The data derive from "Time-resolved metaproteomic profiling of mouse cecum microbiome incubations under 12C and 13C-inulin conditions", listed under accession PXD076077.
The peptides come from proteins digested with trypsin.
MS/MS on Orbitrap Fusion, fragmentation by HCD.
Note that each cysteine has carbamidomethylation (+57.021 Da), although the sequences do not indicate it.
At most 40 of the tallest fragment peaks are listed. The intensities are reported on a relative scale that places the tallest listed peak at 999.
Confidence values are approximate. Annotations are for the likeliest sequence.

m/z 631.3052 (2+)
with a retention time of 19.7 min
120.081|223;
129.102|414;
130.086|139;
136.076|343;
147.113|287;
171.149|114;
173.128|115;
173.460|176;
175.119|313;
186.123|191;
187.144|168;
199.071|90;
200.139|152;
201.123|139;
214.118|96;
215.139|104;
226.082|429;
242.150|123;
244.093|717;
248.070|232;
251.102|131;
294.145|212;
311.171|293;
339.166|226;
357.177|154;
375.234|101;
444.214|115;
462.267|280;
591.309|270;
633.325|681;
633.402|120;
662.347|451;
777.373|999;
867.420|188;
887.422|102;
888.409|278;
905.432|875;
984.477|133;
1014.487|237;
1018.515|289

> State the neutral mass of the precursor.
It comes to 1260.596 Da, via (m/z − 1.00728) × 2.

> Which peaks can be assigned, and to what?
175.12 is y1, 375.23 is y3, 462.27 is y4, 591.31 is y5, 662.35 is y6, 777.37 is y7, 905.43 is y8, 1018.52 is y9, 244.09 is b2, 357.18 is b3, 887.42 is y8-H2O, 888.41 is y8-NH3, 444.21 is y8-H2O^2+, 226.08 is b2-H2O, 339.17 is b3-H2O, 173.13 is int TV-CO, 201.12 is int TV, 242.15 is int IQ

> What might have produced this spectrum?
ENIQDAESTVR
Probability: 0.99